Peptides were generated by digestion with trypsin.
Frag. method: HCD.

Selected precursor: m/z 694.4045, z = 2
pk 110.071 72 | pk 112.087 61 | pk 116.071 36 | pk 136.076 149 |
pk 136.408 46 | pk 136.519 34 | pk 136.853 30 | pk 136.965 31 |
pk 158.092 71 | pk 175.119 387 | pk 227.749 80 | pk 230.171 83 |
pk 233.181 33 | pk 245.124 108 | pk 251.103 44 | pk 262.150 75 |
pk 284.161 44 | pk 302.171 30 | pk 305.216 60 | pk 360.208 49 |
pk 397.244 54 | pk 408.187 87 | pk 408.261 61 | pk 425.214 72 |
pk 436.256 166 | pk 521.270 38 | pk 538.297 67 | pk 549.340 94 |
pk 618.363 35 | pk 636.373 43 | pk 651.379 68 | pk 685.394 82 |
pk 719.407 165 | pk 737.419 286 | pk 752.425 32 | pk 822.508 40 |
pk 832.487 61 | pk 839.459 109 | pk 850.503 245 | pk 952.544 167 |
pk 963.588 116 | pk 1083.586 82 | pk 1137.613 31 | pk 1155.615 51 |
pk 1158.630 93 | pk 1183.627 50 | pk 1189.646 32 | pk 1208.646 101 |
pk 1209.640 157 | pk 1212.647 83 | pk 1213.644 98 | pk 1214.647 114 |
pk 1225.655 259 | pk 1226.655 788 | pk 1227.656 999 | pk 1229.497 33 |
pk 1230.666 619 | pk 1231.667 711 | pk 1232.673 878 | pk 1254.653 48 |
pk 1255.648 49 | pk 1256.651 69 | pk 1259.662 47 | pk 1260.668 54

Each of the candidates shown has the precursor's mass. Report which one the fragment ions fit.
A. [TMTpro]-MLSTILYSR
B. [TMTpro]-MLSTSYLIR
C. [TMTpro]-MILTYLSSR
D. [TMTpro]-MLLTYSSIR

A. For the b and y ions, the match counts are 14 for A, 9 for B, 6 for C and 5 for D.

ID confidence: near certain, 99%
Peak assignments:
112.087,immonium R-NH3
136.076,immonium Y
158.092,y1-NH3
175.119,y1
245.124,y2-NH3
262.150,y2
284.161,int. LST-H2O
302.171,int. LST
305.216,intact tag
408.187,y3-NH3
408.261,a1
425.214,y3
436.256,b1
521.270,y4-NH3
538.297,y4
549.340,b2
618.363,b3-H2O
636.373,b3
651.379,y5
685.394,prec-H2O++
719.407,b4-H2O
737.419,b4
752.425,y6
822.508,a5
832.487,b5-H2O
839.459,y7
850.503,b5
952.544,y8
963.588,b6